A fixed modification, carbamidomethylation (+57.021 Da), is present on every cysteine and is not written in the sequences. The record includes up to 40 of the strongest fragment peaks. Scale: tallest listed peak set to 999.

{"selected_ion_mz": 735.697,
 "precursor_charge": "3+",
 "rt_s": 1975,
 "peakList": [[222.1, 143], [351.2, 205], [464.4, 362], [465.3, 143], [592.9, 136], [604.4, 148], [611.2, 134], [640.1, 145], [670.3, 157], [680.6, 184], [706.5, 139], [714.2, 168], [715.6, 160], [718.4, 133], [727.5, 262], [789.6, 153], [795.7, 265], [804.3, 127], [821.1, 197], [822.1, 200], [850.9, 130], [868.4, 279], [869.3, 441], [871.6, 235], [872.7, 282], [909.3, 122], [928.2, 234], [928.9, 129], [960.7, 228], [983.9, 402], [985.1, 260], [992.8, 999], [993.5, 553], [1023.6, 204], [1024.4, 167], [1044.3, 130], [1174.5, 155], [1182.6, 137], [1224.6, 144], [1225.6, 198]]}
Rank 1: SK[Label:13C(6)]ELTTEIDSNIEQM[Oxidation]SSHK[Label:13C(6)]
Match confidence: 90%
Not ruled out: SK[Label:13C(6)]ELTTEIDSNIEQMSSH[Oxidation]K[Label:13C(6)] - 5%
Localization is not certain.
PTMs: a heavy SILAC label on K2, oxidation on M15 and a heavy SILAC label on K19; Molecular formula: C77[13C]12H149N25O37S; Intensity explained: 38%; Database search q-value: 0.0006; Source protein: Keratin, type I cytoskeletal 10 (Krt10, P02535); Protein positions: 342-360; Protein's organism: Mus musculus; Stretches of unproven order: S1-K2, L4-T5, T6-D9, S10-N11, E13-Q14, M15-K19
Fragment matches (first sequence): b2 222.1, b3 351.2, y4 or b4 464.4, y5 611.2, y14(2+) 821.1, y7 868.4, y15(2+) or b15(2+) 871.6, y16(2+) 928.2, y17(2+) 992.8, b9 1023.6, b9 M+1 1024.4, y10 1182.6, b11 1224.6

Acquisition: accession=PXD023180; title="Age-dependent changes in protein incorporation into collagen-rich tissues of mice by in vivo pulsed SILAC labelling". Organism(s): Mus musculus. Sample details: treatment: pulsed SILAC heavy lysine diet. Cleavage enzyme: trypsin. The fragmentation method was CID. Fragment masses are of low resolution, good to about 0.5 m/z.